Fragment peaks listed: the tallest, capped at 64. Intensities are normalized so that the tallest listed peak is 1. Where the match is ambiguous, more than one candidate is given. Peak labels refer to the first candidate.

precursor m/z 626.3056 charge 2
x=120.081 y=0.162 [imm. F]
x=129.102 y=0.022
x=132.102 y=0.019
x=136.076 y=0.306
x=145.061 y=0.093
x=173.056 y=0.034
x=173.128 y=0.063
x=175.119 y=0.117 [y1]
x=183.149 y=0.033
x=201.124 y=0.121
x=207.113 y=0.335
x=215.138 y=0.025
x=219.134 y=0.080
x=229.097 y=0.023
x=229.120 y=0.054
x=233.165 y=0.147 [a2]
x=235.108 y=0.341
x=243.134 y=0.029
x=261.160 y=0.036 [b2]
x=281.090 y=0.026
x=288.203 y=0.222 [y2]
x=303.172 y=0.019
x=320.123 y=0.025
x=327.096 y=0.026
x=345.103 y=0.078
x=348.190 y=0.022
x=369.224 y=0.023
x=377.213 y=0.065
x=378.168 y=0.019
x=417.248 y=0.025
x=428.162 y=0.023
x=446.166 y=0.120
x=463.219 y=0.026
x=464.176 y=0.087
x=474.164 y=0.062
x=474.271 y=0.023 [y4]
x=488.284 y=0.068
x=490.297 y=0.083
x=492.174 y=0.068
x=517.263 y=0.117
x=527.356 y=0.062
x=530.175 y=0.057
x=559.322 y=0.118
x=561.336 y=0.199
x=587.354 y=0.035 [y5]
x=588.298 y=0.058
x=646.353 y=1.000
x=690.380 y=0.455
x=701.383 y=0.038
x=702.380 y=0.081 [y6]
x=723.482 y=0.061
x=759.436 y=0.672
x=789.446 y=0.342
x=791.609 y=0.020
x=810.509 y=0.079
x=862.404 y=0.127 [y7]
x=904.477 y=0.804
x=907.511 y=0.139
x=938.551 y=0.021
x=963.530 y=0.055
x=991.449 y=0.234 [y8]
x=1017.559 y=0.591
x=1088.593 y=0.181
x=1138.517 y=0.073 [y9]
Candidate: IFEC[Carbamidomethyl]DIADLR
Chance of being right: 90%
Modifications: carbamidomethylation on C4; Chemical formula: C54H86N14O18S; Theoretical neutral mass: 1250.5965 Da; Precursor mass error: +0.1 ppm; Intensity explained: 14%; Cleavages seen: 8 of 9; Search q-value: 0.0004; Organism: Trichoplusia ni; Measured neutral mass: 1250.597 Da; Residues whose order the peaks leave open: A7-D8

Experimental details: Species in the dataset: Spodoptera frugiperda and Trichoplusia ni. Sample details: strain: High Five; material: cells; extract: tryptic peptides, high pH reversed-phase prefractionated; method: MaxQuant Andromeda peak list, HCD FTMS. Proteins were cut into peptides with trypsin. Peaks come from MaxQuant's processed lists, in which most multiply charged fragments are given as 1+.